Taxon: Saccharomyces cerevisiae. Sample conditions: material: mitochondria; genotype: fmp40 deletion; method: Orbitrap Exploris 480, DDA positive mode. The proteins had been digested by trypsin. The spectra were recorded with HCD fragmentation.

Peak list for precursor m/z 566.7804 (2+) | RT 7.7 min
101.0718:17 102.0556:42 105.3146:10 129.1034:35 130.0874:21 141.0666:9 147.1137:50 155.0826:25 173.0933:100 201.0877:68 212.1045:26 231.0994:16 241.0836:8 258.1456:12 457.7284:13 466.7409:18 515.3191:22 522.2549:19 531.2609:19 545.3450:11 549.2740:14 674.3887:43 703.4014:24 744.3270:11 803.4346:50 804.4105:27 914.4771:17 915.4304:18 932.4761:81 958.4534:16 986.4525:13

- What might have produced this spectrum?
  AEEEERLEK (prob. 0.99)

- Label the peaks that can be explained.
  [(102.0556, "imm E"), (129.1034, "y1-H2O"), (130.0874, "y1-NH3"), (147.1137, "y1"), (173.0933, "a2"), (201.0877, "b2"), (258.1456, "y2-H2O"), (466.7409, "y7++"), (522.2549, "y8-H2O++"), (531.2609, "y8++"), (545.3450, "y4"), (674.3887, "y5"), (744.3270, "b6"), (803.4346, "y6"), (914.4771, "y7-H2O"), (932.4761, "y7"), (958.4534, "a8"), (986.4525, "b8")]

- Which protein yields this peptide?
  Respiratory supercomplex factor 2, mitochondrial (RCF2, P53721), residues 195 to 203.

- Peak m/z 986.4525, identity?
  m/z 986.4525 = b8; the first 8 residues (AEEEERLE), charge 1+.

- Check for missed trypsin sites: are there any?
  Missed cleavage count: 1; located after R6.